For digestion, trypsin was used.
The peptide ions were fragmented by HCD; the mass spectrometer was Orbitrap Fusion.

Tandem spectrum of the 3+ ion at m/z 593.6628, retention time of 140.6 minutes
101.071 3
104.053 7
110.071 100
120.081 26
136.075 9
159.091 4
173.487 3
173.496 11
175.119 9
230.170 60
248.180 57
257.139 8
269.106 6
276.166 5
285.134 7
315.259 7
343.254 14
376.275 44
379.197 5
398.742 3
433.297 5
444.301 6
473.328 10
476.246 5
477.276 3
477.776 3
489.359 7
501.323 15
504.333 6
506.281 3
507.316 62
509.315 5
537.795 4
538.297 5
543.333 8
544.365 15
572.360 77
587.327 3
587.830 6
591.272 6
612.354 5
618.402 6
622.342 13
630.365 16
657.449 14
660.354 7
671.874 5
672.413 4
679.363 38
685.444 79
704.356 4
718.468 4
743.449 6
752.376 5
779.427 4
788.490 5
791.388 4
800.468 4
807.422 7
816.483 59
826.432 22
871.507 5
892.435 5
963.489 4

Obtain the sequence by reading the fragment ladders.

The uncharged mass of the precursor at m/z 593.6628 (3+) is 1777.967 Da.

y ladder as read from the C-terminus, with water plus a proton (19.018) as the base:
y1 376.275: +357.257 = K(+229.16)
y2 507.316: +131.041 = M
y3 622.342: +115.026 = a gap consistent with D
y4 679.363: +57.021 = G
y5 826.432: +147.069 = F
y6 963.489: +137.057 = H
Difference between MH+ and the last y ion: 815.48 = residues left unassigned

Here is the b series, read from the N-terminus and starting from a proton (1.007):
b1 343.254: +342.247 = L/I with the terminal +229.16
b2 444.301: +101.047 = T
b3 501.323: +57.022 = G
b4 572.360: +71.037 = A
b5 685.444: +113.084 = L/I
b6 816.483: +131.039 = M

Partial sequence: [TMT6plex]-LTGALMHFG[115.026]MK[TMT6plex]. L = Leu or Ile.

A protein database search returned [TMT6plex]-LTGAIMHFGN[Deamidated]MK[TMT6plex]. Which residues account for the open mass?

N[Deamidated] weighs 115.027, for the gap of 115.026.
The whole peptide comes to 1777.962 Da, against 1777.967 measured.

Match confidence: secure
Ion assignments: 104.053 -> imm. M; 110.071 -> imm. H; 120.081 -> imm. F; 230.170 -> cleaved tag; 257.139 -> internal HF-CO; 269.106 -> internal MH; 285.134 -> internal HF; 315.259 -> a1; 343.254 -> b1; 376.275 -> y1; 444.301 -> b2; 473.328 -> a3; 477.276 -> b7++; 477.776 -> b7++ isotope; 501.323 -> b3; 507.316 -> y2; 544.365 -> a4; 572.360 -> b4; 622.342 -> y3; 657.449 -> a5; 679.363 -> y4; 685.444 -> b5; 788.490 -> a6; 816.483 -> b6; 826.432 -> y5; 963.489 -> y6